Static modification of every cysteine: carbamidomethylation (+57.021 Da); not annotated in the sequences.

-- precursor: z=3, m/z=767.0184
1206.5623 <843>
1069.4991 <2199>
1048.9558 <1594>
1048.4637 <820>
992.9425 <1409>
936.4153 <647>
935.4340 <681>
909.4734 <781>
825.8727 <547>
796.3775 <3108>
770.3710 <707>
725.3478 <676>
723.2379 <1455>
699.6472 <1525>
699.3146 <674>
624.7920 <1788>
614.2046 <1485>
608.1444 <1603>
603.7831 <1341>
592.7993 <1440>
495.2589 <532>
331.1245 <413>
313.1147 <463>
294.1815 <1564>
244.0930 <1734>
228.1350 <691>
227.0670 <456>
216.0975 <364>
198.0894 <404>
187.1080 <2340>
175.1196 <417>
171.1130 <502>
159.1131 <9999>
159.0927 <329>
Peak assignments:
m/z 294.1815: y2 +FK
m/z 495.2589: y4 +NS
m/z 725.3478: y6 +TE
m/z 796.3775: y7 +A
m/z 909.4734: y8 +I
m/z 1069.4991: y9 +C
m/z 1206.5623: y10 +H
m/z 603.7831: y10 2+
m/z 770.3710: y13 2+ +GLY
m/z 935.4340: y16 2+ +SDQ
m/z 992.9425: y17 2+ +D
m/z 187.1080: b2 +SV
m/z 1048.4637: y18-NH3 2+
m/z 159.1131: a2
m/z 171.1130: internal GL
m/z 216.0975: internal QD-CO
m/z 228.1350: internal VQ
m/z 244.0930: internal QD
m/z 313.1147: internal QDS-H2O
m/z 331.1245: internal QDS
Leading candidate: SVQDSDQGLYHCIATENSFK
Probability: 99%
Close rivals: none in contention
PTMs: only the fixed ones
Elemental formula: C97H147N27O36S
Monoisotopic mass: 2298.0223 Da
Mass error: +4.8 ppm
Matched intensity: 68%
Bonds covered: 11 of 19
From protein: Semaphorin-3C (Sema3c, Q62181)
Species: Mus musculus
Measured neutral mass: 2298.033 Da

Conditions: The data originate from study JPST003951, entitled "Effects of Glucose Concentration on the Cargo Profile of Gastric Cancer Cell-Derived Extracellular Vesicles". Species: Mus musculus. Sample details: strain: GAN-KP gastric cancer cells; material: extracellular vesicles from conditioned medium. Peptides were produced with trypsin as the protease. Instrument | Q Exactive.